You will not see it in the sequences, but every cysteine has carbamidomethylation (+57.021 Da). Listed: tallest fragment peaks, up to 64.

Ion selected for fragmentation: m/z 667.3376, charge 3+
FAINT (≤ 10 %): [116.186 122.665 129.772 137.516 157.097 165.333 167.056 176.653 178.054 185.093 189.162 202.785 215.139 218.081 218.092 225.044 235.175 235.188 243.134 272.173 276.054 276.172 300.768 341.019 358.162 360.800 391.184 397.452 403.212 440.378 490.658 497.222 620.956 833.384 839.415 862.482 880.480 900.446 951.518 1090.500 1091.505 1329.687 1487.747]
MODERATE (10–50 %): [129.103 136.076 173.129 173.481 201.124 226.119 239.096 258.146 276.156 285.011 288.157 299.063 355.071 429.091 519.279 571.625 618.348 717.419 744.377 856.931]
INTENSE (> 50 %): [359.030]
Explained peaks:
y1-H2O	129.103
Y immonium	136.076
a2	173.129
b2	201.124
y2-H2O	258.146
y2	276.156
b3	288.157
y3	391.184
y4	519.279
y15(3+)	571.625
y5	618.348
y6	717.419
y13(2+)	744.377
y15(2+)	856.931
y7	880.480
y16(2+)	900.446
y8	951.518
y13	1487.747
Peptide: SLSPQGTTYNAYVVKDEK (99%)
Formula: C88H138N22O31
Precursor mass error: +0.6 ppm
Intensity explained: 39%
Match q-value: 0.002
Protein match: Rubredoxin-oxygen oxidoreductase (roO, Q726B7)
Precursor neutral mass: 1998.991 Da
Termini: one end was not made by the enzyme
Order taken from the database: S1-L2, P4-Q5, G6-N10, E17-K18

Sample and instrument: Material from Nitratidesulfovibrio vulgaris str. Hildenborough was analysed. Sample details: strain: Hildenborough DSM 644; material: whole cell pellet; treatment: no sulfamethoxazole; dose: 0 µM; medium: hydrogen, acetate, sulfate; time: day 31, late stationary phase; extract: tryptic digest of crude extract. Enzyme: trypsin. Instrument = Orbitrap Fusion; fragmentation = HCD.